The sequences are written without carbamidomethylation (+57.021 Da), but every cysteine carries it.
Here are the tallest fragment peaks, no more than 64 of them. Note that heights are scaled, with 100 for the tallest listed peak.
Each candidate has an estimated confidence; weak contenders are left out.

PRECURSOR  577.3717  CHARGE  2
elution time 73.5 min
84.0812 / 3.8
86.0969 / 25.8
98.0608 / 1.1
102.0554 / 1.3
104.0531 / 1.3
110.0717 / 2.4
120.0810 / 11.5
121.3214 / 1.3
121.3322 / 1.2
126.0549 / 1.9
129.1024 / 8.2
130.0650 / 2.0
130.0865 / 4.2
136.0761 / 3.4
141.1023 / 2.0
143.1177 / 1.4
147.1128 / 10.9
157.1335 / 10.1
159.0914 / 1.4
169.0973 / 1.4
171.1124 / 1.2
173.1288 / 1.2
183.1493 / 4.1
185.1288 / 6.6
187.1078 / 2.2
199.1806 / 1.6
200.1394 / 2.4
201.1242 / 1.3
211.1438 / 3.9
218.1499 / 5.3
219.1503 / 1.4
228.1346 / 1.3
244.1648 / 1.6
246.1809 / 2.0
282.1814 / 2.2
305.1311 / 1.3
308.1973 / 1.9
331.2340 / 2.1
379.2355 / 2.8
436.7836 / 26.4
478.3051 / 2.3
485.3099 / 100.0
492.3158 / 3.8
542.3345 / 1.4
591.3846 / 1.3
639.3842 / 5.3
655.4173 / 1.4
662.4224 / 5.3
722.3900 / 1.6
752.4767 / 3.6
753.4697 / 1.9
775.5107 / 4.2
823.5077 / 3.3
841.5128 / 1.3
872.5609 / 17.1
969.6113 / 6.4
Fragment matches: y1 +K = 147.1128 | y2 +A = 218.1499 | y3 +L = 331.2340 | y4 +F = 478.3051 | y5 +I = 591.3846 | y6 +A = 662.4224 | y7 +L = 775.5107 | y8 +P = 872.5609 | y8^2 = 436.7836 | y9 +P = 969.6113 | y9^2 = 485.3099 | b2 +LA = 185.1288 | b3 +P = 282.1814 | b4 +P = 379.2355 | b5 +L = 492.3158 | b8 +AIF = 823.5077 | y1-18 = 129.1024 | y1-17 = 130.0865 | y2-18 = 200.1394 | y2-17 = 201.1242 | a2 = 157.1335 | internal AP-28 = 141.1023 | internal AP = 169.0973 | internal PL-28 = 183.1493 | internal PL = 211.1438 | internal PPL = 308.1973 | internal PLAIF = 542.3345 | internal PPLAIF = 639.3842 | internal PLAIFL = 655.4173 | imm K-17 = 84.0812 | imm L/I = 86.0969 | imm F = 120.0810
Best hit: LAPPLAIFLAK [more likely than not, 65%] or LAPPIAIFLAK [less likely, 30%]
Neutral mass: 1152.729 Da

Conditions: The origin of the sample is Psylliodes chrysocephalus. Sample conditions: material: whole body, adult females (pool of 4). Proteins were proteolysed with trypsin. Spectra from Q Exactive, fragmentation method HCD.